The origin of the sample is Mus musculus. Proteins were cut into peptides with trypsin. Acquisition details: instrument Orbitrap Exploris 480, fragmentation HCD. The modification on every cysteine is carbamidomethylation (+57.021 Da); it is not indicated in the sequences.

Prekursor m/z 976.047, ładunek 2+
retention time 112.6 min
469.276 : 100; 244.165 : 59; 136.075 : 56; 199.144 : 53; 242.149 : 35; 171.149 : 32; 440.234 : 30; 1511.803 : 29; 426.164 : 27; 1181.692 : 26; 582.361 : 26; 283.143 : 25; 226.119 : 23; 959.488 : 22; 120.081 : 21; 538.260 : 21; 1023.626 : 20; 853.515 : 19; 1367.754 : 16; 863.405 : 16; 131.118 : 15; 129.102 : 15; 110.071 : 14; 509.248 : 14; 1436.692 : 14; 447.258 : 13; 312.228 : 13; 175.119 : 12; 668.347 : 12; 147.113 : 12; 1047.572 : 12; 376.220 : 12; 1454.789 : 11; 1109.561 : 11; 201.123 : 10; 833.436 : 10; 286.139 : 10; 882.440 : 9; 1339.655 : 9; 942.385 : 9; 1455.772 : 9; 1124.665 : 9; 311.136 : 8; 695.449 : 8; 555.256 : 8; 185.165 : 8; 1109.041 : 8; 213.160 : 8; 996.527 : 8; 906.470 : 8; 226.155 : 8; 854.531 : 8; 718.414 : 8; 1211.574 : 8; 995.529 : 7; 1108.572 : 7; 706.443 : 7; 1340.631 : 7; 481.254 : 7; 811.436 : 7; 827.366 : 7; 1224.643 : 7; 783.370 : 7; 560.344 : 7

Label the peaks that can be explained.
{"y4": 469.276, "y2": 244.165, "b2": 199.144, "internal-LQ": 242.149, "a2": 171.149, "y16": 1511.803, "y12": 1181.692, "y5": 582.361, "internal-PQ": 226.119, "y10": 1023.626, "y8": 853.515, "y14": 1367.754, "y1-H2O": 129.102, "b3": 312.228, "y1": 147.113, "y15": 1454.789, "internal-LS": 201.123, "y11": 1124.665, "y6": 695.449, "internal-VL-CO": 185.165, "internal-VL": 213.160, "y2-H2O": 226.155, "y17-H2O(2+)": 811.436}

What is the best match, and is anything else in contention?
VVLQGSGEGTGLSALLPQPK (prob. 99%)

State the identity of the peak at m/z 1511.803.
That's y16 at m/z 1511.803, in other words the last 16 residues (GSGEGTGLSALLPQPK), charge 1+.

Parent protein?
Papillary Renal Cell carcinoma (Translocation-associated) (Prcc, Q9EQC8), residues 169 to 188.